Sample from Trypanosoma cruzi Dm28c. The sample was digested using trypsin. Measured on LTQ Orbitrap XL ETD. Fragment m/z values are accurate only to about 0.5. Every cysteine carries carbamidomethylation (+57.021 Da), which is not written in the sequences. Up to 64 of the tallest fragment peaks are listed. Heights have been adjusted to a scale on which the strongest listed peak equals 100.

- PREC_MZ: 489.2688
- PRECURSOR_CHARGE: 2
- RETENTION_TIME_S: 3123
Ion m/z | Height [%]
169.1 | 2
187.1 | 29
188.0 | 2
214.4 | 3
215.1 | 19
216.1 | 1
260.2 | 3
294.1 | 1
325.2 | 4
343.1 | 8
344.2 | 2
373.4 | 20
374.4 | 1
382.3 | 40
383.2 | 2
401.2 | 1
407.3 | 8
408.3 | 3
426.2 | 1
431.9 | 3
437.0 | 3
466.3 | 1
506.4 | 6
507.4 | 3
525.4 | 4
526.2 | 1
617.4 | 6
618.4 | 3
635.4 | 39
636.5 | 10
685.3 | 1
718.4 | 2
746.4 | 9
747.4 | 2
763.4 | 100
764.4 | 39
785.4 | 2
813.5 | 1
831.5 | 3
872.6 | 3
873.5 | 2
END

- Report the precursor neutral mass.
  The m/z less the proton mass (1.00728), all multiplied by 2, is 976.523 Da.

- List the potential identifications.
  DVQT(+27.99)VFLK, probability 90%

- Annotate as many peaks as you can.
  260.2 (y2) | 407.3 (y3) | 506.4 (y4) | 635.4 (y5) | 763.4 (y6) | 382.3 (y6²⁺) | 431.9 (y7²⁺) | 215.1 (b2) | 343.1 (b3) | 718.4 (b6) | 831.5 (b7) | 617.4 (y5-H2O) | 746.4 (y6-NH3) | 373.4 (y6-H2O²⁺) | 325.2 (b3-H2O) | 813.5 (b7-H2O) | 187.1 (a2) | 408.3 (y3 isotope) | 507.4 (y4 isotope) | 636.5 (y5 isotope) | 747.4 (y6-NH3 isotope) | 764.4 (y6 isotope)